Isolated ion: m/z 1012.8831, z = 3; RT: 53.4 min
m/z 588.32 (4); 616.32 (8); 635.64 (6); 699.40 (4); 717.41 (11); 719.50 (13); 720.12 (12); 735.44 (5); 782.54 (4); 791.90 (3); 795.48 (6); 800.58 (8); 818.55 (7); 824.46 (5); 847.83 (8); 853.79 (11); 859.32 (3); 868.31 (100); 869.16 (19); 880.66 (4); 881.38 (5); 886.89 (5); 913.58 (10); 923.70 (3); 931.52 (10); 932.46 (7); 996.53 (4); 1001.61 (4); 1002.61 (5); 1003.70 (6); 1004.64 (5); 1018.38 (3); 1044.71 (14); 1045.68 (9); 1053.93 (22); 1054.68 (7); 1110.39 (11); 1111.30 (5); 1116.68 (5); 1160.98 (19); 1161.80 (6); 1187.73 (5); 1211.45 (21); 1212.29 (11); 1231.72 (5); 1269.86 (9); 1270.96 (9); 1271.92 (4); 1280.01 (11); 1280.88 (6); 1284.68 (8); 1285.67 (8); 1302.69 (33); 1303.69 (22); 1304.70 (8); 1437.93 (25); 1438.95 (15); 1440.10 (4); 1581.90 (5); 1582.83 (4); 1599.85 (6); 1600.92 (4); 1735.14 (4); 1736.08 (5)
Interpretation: SYEVHTTLANADPSLPAPKPLVTSISTVK
P(correct): 99%
Alternatives: none
Monoisotopic mass: 3035.6179 Da
Precursor mass error: +3.1 ppm
Explained intensity: 72%
Backbone bonds with an ion: 12 of 28
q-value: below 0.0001
Neutral mass: 3035.627 Da
Stretches of unproven order: S1-V4, P13-L15, P16-A17, P18-K19, P20-K29
Peak annotations:
mz,ion
868.31,y17++
1302.69,b12+
1437.93,y14+
1053.93,y21++
1303.69,b12+ M+1
1211.45,y24++
1160.98,y23++
1438.95,y14+ M+1
1044.71,y10+
719.50,y14++
853.79,y25+++
1280.01,y25++
717.41,b6+
1110.39,y22++
931.52,b8+
913.58,b8-H2O+
1269.86,y12+
1270.96,y12+ M+1
1285.67,b12-NH3+
616.32,b5+
1284.68,b12-H2O+
800.58,b15++
932.46,b8+ M+1
818.55,b7+
1599.85,b15+
1002.61,b9+
1116.68,b10+
1187.73,b11+
1581.90,b15-H2O+
1600.92,b15+ M+1
699.40,b6-H2O+
588.32,a5+
1735.14,y17+
1018.38,y20++

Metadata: The sample originates from Cutibacterium granulosum DSM 20700. Enzymatic digestion was performed using trypsin. Note that the data were acquired on Orbitrap Fusion Lumos with CID fragmentation. Fragments were measured at unit resolution, so match them within 0.5 m/z.